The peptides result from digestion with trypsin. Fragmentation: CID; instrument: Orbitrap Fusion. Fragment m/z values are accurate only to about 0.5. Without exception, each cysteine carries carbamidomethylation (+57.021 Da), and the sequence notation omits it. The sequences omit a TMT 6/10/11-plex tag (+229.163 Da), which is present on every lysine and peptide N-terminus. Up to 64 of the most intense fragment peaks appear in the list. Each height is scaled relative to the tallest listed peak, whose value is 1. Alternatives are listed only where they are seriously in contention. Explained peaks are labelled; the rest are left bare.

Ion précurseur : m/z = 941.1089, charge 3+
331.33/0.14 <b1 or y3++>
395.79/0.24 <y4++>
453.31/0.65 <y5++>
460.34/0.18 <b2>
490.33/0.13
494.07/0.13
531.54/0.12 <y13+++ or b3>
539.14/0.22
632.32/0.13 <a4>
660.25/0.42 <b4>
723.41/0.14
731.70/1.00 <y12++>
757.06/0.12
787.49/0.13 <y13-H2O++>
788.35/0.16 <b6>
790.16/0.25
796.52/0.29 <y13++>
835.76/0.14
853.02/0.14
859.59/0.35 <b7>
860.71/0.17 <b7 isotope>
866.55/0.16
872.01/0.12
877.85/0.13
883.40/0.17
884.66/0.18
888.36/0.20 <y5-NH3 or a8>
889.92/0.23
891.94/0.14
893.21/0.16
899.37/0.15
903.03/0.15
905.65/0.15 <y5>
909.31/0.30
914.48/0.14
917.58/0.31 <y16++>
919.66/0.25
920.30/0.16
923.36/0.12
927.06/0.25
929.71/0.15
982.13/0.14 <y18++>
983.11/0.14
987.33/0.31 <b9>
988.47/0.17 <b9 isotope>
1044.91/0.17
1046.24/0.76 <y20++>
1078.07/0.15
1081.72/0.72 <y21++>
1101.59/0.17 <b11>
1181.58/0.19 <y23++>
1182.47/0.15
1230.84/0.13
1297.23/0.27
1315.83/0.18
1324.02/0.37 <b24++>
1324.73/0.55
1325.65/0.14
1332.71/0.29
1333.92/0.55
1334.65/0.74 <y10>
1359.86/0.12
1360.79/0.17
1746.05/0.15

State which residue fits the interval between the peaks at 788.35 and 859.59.
The residue matching the gap of 71.24 is alanine (A), residue mass 71.04.

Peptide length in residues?
The peptide has 25 residues.

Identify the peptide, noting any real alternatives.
{"TEAEAGAGAGGEEGAGAEGDDEKER": "secure, 99%"}

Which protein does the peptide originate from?
Rna binding protein (PAPYR_7728, A0ABQ8UCA4), residues 215 to 239.